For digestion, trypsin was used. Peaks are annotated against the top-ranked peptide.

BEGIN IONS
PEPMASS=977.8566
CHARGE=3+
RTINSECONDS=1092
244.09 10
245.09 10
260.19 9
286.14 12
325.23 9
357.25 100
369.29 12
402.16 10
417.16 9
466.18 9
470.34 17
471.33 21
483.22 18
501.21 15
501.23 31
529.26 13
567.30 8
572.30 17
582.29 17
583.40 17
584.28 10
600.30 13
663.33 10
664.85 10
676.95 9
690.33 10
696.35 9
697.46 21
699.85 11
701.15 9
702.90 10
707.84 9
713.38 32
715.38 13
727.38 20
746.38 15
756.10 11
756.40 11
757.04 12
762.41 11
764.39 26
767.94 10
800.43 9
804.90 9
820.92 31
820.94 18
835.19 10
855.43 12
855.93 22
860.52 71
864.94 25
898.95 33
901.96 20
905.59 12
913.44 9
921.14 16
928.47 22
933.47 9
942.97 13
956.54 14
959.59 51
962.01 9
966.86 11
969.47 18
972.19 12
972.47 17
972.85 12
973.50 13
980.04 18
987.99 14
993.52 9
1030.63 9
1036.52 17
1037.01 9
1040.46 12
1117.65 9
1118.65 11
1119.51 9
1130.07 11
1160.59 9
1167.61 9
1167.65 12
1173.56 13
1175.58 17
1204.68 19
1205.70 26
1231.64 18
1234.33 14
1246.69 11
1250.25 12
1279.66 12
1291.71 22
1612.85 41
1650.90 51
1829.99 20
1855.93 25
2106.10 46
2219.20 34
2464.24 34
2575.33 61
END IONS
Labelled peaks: y3 at 357.25 | y7 at 860.52 | b24 at 2575.33 | y8 at 959.59 | y19 at 2106.10 | y20 at 2219.20 | b17-H2O 2+ at 898.95 | b7 at 713.38 | b5 at 501.23 | b14 2+ at 764.39 | b16-NH3 2+ at 855.93 | y12 at 1291.71 | y6 at 697.46 | y11 at 1204.68 | y18 2+ at 980.04 | b5-H2O at 483.22 | b15 2+ at 820.94 | b23 2+ at 1231.64 | b6-H2O at 582.29 | b20 2+ at 1036.52 | y4 at 470.34 | b6 at 600.30 | b9 at 973.50 | b18-NH3 2+ at 942.97 | b3 at 286.14 | b16-H2O 2+ at 855.43 | p-NH3 3+ at 972.19 | b24-NH3 2+ at 1279.66 | y10 iso1 at 1118.65 | int DQ at 244.09 | y13 2+ at 702.90 | y2 at 260.19 | y9 at 1030.63 | b7-NH3 at 696.35 | y10 at 1117.65
Suggested sequence: AVDQSVLLM(+15.99)KPEAELSSSAVYNLLPLK [99%]
Modified residues: oxidation on M9 | Formula: C131H219N31O42S | Calculated mass: 2930.5675 Da | Precursor mass error: -6.6 ppm | Cleavages seen: 17 of 26 | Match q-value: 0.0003 | Neutral mass: 2930.548 Da | Residues the ladder does not order: A1-D3, Q4-S5, K10-E14, N22-L23, L26-K27